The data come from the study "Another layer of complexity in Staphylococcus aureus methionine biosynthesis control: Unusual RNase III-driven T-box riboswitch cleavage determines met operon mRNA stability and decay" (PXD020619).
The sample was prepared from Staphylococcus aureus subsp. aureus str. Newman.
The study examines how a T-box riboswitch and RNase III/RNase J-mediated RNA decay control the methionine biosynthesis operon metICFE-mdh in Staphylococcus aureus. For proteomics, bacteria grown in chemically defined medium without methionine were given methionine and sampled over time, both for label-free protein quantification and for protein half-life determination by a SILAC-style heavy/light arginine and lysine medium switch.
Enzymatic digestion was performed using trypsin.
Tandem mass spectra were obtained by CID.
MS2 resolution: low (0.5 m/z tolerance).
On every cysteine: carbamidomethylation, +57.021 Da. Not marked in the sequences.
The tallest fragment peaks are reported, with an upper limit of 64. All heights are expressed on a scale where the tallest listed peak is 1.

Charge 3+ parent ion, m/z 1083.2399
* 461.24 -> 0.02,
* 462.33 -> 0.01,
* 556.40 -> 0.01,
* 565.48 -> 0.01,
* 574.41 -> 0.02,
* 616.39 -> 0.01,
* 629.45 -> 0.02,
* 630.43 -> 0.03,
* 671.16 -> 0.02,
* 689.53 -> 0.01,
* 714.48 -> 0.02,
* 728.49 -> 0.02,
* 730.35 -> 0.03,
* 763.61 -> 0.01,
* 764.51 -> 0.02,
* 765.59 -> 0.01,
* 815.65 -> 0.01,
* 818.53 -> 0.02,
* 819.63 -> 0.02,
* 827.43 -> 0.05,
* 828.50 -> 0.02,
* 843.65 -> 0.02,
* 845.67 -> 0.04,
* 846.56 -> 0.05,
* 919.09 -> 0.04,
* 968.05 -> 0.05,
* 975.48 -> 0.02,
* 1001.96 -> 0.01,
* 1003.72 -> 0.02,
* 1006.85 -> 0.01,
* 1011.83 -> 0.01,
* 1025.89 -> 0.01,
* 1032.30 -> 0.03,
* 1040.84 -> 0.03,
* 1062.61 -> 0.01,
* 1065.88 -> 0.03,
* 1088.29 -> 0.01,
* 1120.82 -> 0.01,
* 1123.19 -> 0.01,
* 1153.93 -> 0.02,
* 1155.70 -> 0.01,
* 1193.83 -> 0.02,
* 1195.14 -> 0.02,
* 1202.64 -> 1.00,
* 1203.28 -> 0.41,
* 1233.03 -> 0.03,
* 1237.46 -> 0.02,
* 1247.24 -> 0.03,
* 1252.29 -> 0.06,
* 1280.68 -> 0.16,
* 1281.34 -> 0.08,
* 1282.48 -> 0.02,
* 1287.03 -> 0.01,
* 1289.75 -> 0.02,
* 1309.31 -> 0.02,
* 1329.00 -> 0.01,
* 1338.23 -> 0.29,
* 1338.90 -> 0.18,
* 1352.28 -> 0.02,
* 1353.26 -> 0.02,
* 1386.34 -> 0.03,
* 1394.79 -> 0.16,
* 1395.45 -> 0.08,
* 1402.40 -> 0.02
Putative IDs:
- SEMLLDGVPNELINTWLDK[Label:13C(6)15N(2)]DIITPFSIR[Label:13C(6)15N(4)] 0.90
Elemental formula: C134[13C]12H233N29[15N]6O45S
Bond coverage: 7 of 27
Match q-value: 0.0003
Species: Staphylococcus aureus
Order not fixed by the main ion series: S1-L5, D6-V8, P9-E11, N14-I21, P24-R28
Ions assigned: y20^2 = 1202.64, b21^2 = 1203.28, b12-H2O or y22^2 = 1280.68, b8-H2O = 827.43, y15^2 = 919.09, b8 = 845.67, y6 = 730.35, y17^2 = 1032.30, b5 = 574.41, y7 = 843.65, y5 = 629.45, b8-H2O 13C = 828.50